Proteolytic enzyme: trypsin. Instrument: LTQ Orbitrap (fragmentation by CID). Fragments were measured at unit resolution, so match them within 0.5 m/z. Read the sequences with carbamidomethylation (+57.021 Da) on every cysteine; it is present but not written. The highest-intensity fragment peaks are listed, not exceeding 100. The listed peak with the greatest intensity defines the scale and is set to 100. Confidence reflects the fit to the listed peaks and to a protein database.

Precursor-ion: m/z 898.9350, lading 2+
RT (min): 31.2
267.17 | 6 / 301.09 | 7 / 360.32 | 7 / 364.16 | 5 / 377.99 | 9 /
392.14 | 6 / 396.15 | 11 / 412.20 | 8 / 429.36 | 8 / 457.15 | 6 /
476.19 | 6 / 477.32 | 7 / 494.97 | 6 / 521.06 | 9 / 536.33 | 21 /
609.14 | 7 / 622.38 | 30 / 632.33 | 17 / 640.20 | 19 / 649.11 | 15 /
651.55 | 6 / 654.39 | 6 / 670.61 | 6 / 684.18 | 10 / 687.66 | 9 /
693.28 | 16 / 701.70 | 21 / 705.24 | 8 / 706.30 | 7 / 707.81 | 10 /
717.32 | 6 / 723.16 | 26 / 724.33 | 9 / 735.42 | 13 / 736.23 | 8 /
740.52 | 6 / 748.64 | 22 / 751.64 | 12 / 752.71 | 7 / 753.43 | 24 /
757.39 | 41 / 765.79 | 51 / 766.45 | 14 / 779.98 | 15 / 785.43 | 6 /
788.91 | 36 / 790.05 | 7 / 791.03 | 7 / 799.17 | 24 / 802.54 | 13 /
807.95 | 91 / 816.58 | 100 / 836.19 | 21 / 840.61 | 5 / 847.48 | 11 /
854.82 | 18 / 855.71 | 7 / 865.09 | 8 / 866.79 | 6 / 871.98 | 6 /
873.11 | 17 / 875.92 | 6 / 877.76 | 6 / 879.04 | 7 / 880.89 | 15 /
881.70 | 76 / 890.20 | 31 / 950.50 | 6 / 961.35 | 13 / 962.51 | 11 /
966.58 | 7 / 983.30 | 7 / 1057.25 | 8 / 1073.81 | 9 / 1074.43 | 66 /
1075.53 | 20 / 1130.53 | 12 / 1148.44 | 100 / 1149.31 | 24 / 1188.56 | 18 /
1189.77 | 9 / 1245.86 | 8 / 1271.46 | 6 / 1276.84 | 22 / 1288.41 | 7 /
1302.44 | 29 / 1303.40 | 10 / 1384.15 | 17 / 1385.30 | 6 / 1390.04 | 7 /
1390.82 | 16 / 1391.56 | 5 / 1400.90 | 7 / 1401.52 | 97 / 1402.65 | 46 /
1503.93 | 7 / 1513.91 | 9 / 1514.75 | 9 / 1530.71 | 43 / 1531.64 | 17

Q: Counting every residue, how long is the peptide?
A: Length: 15 residues.

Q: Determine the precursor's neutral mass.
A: From (m/z − 1.00728) × 2 we get 1795.855 Da.

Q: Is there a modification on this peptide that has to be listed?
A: No, there is none to report.

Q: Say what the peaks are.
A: {"y2 +TF": 267.17, "y3 +E": 396.15, "y4 +V": 494.97, "y5 +N": 609.14, "y6 +N": 723.16, "y7 +I": 836.19, "y8 +N": 950.50, "y10 +PT": 1148.44, "y13^2 +WNK": 788.91, "b4": 521.06, "b5 +K": 649.11, "b7 +PT": 847.48, "b8 +N": 961.35, "b9 +I": 1074.43, "b10 +N": 1188.56, "b11 +N": 1302.44, "b12 +V": 1401.52, "b13 +E": 1530.71, "b13^2": 765.79, "b14^2 +T": 816.58, "y3-18": 377.99, "y6-18": 705.24, "b5-17": 632.33, "b9-17": 1057.25, "precursor-18^2": 890.20, "y6 13C": 724.33, "b9 13C": 1075.53, "y10 13C": 1149.31, "b11 13C": 1303.40, "b12 13C": 1402.65, "b13 13C": 1531.64}

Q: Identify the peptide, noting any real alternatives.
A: GYWNKPTNINNVETF
Estimated confidence: high, 99%

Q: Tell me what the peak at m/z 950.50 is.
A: The signal at m/z 950.50 is annotated y8: the last 8 residues (NINNVETF), charge 1+.

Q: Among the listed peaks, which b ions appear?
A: b4, b5, b7, b8, b9, b10, b11, b12, b13 and b14.